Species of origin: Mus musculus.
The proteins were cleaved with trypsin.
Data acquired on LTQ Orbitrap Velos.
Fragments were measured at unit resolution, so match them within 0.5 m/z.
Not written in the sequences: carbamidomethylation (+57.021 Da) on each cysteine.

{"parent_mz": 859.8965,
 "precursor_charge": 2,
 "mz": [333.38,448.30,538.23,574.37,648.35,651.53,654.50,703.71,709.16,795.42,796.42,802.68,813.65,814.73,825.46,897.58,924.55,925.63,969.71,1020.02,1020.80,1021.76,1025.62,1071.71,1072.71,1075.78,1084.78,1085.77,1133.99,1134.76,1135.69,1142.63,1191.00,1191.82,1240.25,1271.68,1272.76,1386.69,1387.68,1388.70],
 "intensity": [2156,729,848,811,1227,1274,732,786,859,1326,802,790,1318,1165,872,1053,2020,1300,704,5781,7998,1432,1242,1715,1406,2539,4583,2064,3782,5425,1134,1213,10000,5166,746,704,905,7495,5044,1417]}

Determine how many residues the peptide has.
Peptide length = 14 residues.

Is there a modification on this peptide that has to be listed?
Reportable modification: yes; acetylation on the N-terminus.

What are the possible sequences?
(ac)-MEDRGPPVFAEDWK (confidence 99%)

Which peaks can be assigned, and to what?
333.38 → y2
448.30 → y3
574.37 → b4
648.35 → y5
651.53 → y11++
709.16 → y12++
795.42 → y6
796.42 → y6 iso1
825.46 → b7
924.55 → b8
925.63 → b8 iso1
1071.71 → b9
1072.71 → b9 iso1
1142.63 → b10
1271.68 → b11
1386.69 → b12
1387.68 → b12 iso1

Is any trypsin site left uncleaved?
Missed sites: 1, after R4.